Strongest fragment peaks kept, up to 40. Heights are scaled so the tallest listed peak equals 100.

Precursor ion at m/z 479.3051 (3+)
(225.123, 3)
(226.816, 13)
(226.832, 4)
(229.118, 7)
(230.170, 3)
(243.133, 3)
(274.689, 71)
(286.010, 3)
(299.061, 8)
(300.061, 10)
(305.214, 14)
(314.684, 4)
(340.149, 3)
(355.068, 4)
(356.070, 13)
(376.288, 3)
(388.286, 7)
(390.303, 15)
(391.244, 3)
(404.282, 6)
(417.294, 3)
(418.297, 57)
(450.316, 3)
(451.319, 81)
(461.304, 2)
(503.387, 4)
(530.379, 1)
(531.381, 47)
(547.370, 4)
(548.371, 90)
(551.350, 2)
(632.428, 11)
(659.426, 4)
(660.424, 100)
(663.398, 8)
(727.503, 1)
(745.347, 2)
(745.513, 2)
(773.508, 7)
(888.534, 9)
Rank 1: [TMTpro]-ILEIDPK[TMTpro]
Confidence in the match: 0.99
Modified residues: a TMTpro tag on the N-terminus and a TMTpro tag on K7
Elemental formula: C54[13C]14H116N10[15N]4O18
Monoisotopic mass: 1434.8943 Da
Precursor mass error: -0.6 ppm
Intensity explained: 83%
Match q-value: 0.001
Protein match: Aminopeptidase N (pepN, Q6MK88)
Residues: 815-821
Species: Bdellovibrio bacteriovorus
Precursor neutral mass: 1434.893 Da
Fragment ions:
660.424: b3
548.371: y2
451.319: y1
274.689: y2^2+
418.297: b1
531.381: b2
390.303: a1
305.214: cleaved tag
632.428: a3
888.534: b5
663.398: y3
229.118: ID internal
773.508: b4
503.387: a2
225.123: LE-18 internal
243.133: LE internal
745.513: a4

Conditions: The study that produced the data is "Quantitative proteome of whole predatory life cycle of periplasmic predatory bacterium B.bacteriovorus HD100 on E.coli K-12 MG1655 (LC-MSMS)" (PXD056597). This one is from Bdellovibrio bacteriovorus HD100. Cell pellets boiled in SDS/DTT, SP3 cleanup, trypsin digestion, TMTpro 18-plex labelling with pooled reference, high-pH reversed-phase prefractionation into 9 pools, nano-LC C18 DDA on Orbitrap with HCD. Conditions of this sample: strain: HD100 and K-12 MG1655; material: cell pellet; genotype: wild type; medium: Ca/HEPES buffer. The proteins underwent trypsin digestion. Mass spectrometer used: Orbitrap Fusion Lumos.